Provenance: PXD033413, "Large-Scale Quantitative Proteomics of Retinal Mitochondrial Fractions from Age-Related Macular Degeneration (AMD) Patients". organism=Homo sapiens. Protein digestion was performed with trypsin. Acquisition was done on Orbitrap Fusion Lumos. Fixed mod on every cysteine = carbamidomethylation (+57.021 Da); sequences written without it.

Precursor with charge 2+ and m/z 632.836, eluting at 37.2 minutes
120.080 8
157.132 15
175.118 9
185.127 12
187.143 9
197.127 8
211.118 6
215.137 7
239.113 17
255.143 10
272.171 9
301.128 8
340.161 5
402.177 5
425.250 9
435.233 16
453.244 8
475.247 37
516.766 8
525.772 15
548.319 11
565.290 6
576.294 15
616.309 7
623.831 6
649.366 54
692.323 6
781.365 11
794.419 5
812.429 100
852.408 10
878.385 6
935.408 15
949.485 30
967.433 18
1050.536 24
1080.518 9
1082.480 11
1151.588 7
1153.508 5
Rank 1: ITTHYTIYPR
Confidence: high
Molecular formula: C59H89N15O16
Theoretical neutral mass: 1263.6612 Da
Share of listed intensity explained: 77%
Cleavages seen: 9 of 9
Protein match: Electron transfer flavoprotein-ubiquinone oxidoreductase, mitochondrial (ETFDH, Q16134)
Location: 42-51
Order taken from the database: none
Fragment ions:
120.080 8 ?
157.132 15 ?
175.118 9 y1
185.127 12 ?
187.143 9 a2
197.127 8 b2-H2O
211.118 6 internal TH-CO
215.137 7 b2
239.113 17 internal TH
255.143 10 y2-NH3
272.171 9 y2
301.128 8 internal HY
340.161 5 internal TTH
402.177 5 internal THY
425.250 9 a4
435.233 16 y3
453.244 8 b4
475.247 37 y7++
516.766 8 y8-H2O++
525.772 15 y8++
548.319 11 y4
565.290 6 ?
576.294 15 y9++
616.309 7 b5
623.831 6 p-H2O++
649.366 54 y5
692.323 6 ?
781.365 11 ?
794.419 5 y6-H2O
812.429 100 y6
852.408 10 ?
878.385 6 ?
935.408 15 ?
949.485 30 y7
967.433 18 ?
1050.536 24 y8
1080.518 9 ?
1082.480 11 ?
1151.588 7 y9
1153.508 5 ?